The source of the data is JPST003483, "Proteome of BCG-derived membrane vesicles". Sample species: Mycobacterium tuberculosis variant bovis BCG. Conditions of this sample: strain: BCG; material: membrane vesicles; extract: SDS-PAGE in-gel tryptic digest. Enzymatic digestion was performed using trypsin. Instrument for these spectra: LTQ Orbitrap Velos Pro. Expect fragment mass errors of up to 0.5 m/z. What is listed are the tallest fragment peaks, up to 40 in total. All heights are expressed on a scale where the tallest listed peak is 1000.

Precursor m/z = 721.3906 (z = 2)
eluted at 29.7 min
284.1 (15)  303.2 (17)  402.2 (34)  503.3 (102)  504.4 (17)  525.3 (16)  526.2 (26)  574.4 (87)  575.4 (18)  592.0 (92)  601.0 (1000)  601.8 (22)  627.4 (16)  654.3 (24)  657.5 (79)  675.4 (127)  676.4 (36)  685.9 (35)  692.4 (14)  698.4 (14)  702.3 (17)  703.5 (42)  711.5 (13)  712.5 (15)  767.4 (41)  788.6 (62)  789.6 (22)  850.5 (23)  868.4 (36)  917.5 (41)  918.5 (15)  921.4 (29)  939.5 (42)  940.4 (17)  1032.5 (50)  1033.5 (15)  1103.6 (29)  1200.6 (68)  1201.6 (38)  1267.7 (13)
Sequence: AGLPADELTATVQR, probability 0.99
Modifications: none
Formula: C61H104N18O22
Calculated monoisotopic mass: 1440.7573 Da
Share of listed intensity explained: 89%
Precursor neutral mass: 1440.767 Da
Order not shown by the fragments: G2-L3
What each peak is: 303.2 (y2+), 402.2 (y3+), 503.3 (y4+), 504.4 (y4+ 13C), 525.3 (b6+), 574.4 (y5+), 575.4 (y5+ 13C), 592.0 (y11-H2O++), 601.0 (y11++), 654.3 (b7+), 675.4 (y6+), 676.4 (y6+ 13C), 685.9 (y13++), 767.4 (b8+), 788.6 (y7+), 789.6 (y7+ 13C), 850.5 (b9-H2O+), 868.4 (b9+), 917.5 (y8+), 918.5 (y8+ 13C), 921.4 (b10-H2O+), 939.5 (b10+), 940.4 (b10+ 13C), 1032.5 (y9+), 1033.5 (y9+ 13C), 1103.6 (y10+), 1200.6 (y11+), 1201.6 (y11+ 13C), 1267.7 (b13+)